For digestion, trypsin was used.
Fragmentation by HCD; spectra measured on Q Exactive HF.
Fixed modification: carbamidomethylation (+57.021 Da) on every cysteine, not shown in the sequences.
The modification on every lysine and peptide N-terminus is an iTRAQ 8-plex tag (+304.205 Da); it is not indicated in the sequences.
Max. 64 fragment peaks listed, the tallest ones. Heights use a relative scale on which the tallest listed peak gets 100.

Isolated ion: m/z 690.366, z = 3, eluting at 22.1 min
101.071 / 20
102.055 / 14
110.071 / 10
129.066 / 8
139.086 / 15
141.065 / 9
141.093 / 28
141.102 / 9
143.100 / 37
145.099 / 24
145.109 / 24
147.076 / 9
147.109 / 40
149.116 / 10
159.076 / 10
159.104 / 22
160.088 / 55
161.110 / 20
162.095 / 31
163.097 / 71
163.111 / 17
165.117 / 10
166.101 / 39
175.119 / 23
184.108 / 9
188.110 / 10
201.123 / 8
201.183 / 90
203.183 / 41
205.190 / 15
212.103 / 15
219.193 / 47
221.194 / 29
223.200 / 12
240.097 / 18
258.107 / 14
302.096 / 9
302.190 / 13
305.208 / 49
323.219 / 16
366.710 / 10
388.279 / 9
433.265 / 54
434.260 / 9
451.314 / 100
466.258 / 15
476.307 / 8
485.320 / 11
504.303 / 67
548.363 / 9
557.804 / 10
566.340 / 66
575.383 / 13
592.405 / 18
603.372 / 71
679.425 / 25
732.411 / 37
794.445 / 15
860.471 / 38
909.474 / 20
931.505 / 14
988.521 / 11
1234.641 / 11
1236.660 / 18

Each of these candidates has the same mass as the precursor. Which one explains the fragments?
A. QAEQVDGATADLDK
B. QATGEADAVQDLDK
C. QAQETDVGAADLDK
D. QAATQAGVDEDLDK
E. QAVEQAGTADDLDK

QAVEQAGTADDLDK, choice E. Matched fragment ions of the b and y series: 7 for A, 6 for B, 6 for C, 6 for D and 12 for E.

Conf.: firm, 99%
Matched peaks:
immonium Q	101.071
immonium E	102.055
ADD internal	302.096
tag ion	305.208
b1	433.265
y1	451.314
a2	476.307
b2	504.303
y2	566.340
a3	575.383
b3	603.372
y3	679.425
b4	732.411
y4	794.445
b5	860.471
y5	909.474
b6	931.505
b7	988.521